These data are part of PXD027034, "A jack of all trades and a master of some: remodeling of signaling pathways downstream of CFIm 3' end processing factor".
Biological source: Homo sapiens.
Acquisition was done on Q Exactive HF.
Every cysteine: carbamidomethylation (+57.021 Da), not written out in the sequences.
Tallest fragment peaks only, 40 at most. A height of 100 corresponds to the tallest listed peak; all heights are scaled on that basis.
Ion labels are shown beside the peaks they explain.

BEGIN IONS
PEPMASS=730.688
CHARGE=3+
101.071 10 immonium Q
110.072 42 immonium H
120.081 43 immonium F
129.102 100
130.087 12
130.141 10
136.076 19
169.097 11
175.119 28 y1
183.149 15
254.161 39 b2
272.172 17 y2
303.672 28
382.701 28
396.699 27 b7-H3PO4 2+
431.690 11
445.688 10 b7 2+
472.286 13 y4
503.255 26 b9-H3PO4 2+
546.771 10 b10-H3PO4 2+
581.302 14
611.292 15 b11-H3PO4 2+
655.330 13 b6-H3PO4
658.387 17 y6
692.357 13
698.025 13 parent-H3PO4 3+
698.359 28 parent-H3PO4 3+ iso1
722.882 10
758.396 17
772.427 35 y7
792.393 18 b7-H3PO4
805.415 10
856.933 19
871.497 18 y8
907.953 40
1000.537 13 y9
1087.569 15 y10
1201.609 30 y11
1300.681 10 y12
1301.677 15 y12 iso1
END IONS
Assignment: RPGQS[+79.9663]FHVNSEVNSVLSPR
How sure: very high
Also possible: n/a
Matched intensity: 59%; Taxon: Homo sapiens; Observed mass: 2189.042 Da; Residues whose order the peaks leave open: R1-P2, G3-H7, S14-V15, L16-S17